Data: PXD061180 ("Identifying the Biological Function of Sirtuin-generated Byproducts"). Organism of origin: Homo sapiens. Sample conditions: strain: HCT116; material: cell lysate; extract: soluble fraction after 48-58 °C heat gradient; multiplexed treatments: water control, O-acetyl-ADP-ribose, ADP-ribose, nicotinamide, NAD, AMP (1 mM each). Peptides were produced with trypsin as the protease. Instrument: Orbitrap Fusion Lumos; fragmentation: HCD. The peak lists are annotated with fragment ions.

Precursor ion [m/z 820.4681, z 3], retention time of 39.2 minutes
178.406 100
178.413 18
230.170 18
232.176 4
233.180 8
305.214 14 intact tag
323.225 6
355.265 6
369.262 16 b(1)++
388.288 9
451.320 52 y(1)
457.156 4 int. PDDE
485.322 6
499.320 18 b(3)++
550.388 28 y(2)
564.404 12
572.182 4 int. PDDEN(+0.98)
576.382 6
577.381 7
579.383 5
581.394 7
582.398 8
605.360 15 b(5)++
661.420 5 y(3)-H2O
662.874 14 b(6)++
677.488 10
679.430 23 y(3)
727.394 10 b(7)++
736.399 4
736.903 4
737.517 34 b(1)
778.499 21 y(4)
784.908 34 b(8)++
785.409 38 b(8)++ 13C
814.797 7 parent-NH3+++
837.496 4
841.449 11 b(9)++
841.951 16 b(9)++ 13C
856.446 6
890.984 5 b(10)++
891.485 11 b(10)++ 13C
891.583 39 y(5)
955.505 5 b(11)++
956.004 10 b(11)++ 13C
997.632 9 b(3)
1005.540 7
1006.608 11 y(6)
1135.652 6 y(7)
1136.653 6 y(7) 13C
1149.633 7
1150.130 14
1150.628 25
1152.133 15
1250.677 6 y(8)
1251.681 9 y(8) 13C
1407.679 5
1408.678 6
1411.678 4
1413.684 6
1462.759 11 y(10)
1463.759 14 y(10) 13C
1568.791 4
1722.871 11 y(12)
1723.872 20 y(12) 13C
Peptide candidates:
1. (+304.21)-K(+304.21)PYPDDEN(+0.98)LVEVK(+304.21) | 0.99
PTMs: a TMTpro tag on the N-terminus, a TMTpro tag on K1, deamidation on N8 and a TMTpro tag on K13
Chemical formula: C93[13C]21H182N18[15N]6O34
Monoisotopic mass: 2458.3777 Da
Bond coverage: 10 of 12
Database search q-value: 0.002